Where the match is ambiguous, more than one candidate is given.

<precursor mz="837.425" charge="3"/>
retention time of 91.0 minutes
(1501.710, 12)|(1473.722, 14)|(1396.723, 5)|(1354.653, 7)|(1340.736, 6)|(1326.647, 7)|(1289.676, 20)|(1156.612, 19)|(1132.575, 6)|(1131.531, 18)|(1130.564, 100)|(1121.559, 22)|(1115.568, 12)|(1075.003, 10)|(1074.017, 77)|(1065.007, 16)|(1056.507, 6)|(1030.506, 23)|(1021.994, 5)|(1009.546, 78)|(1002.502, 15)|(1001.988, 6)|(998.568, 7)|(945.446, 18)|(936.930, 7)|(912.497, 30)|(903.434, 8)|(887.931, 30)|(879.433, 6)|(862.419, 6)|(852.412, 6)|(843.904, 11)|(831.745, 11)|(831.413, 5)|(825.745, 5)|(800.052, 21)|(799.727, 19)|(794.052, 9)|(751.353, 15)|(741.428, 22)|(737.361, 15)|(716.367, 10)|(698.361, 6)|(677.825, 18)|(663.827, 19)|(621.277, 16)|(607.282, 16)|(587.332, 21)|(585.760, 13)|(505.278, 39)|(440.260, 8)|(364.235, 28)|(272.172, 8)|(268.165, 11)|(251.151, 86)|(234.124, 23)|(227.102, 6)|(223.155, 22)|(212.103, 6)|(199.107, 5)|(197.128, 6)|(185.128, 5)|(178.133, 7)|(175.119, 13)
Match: no peptide assigned
Neutral mass: 2509.253 Da

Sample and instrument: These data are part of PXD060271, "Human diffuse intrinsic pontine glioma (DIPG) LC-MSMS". The sample derives from Homo sapiens. Experimental condition: material: cells; extract: anti-Flag immunoprecipitation. The digesting enzyme was trypsin. The instrument was Q Exactive HF, and the fragmentation method was HCD.